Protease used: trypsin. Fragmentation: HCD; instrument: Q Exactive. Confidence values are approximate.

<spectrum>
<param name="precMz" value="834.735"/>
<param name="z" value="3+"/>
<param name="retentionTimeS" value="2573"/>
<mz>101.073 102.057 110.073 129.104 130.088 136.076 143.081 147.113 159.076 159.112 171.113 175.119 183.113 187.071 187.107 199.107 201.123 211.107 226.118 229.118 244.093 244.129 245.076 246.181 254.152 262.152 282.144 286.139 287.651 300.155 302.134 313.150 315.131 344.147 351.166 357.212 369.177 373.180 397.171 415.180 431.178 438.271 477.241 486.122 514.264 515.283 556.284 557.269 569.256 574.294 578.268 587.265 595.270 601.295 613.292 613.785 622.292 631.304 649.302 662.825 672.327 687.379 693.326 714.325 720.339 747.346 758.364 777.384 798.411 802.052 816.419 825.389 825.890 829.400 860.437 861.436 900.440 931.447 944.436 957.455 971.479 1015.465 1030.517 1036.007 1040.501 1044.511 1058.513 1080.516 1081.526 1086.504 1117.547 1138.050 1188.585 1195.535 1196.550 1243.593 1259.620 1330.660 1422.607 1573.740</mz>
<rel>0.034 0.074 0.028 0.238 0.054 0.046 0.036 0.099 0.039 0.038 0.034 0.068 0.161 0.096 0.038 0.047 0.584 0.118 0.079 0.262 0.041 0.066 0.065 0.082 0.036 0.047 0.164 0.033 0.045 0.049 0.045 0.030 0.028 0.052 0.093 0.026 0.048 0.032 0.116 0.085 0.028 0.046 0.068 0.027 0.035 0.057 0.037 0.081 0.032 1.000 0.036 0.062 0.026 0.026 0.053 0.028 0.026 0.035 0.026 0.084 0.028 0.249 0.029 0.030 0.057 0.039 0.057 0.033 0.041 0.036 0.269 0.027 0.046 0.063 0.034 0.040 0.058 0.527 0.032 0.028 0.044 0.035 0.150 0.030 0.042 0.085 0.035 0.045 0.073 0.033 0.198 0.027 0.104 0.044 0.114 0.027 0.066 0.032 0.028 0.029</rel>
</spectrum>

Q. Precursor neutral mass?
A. 2501.183 Da, found by subtracting 1.00728 from the m/z and multiplying the difference by 3.

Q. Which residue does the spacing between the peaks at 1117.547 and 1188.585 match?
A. For a gap of 71.038, the match is alanine (A), with residue mass 71.037.

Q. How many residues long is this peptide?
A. It contains 24 residues.

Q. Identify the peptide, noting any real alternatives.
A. EVADPTTSKNEAAASVDELPSQSR (prob. 0.99)

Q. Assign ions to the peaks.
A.
y1: 175.119
y2: 262.152
y4: 477.241
y5: 574.294
y5++: 287.651
y6: 687.379
y7: 816.419
y8: 931.447
y9: 1030.517
y10: 1117.547
y11: 1188.585
y12: 1259.620
y13: 1330.660
y15: 1573.740
y20++: 1044.511
b2: 229.118
b3: 300.155
b4: 415.180
b7: 714.325
b12++: 622.292
b14++: 693.326
y3-NH3: 373.180
y5-H2O: 556.284
y5-NH3: 557.269
y7-H2O: 798.411
y20-NH3++: 1036.007
b2-H2O: 211.107
b3-H2O: 282.144
b4-H2O: 397.171
b6-H2O: 595.270
b12-NH3++: 613.785
b13-NH3++: 649.302
a1: 102.057
a2: 201.123
int AA: 143.081
int AS: 159.076
int SV-CO: 159.112
int VA: 171.113
int AD: 187.071
int SV: 187.107
int PT: 199.107
int NE: 244.093
int DE: 245.076
int VAD: 286.139
int SVD: 302.134
int PSQ: 313.150
int NEA: 315.131
int VDE: 344.147
int SVDE: 431.178
int PTTSK: 515.283

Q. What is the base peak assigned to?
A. mz=574.294; ion=y5; description=the last 5 residues (PSQSR), charge 1+

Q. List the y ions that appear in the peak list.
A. y1, y2, y4, y5, y6, y7, y8, y9, y10, y11, y12, y13, y15 and y20.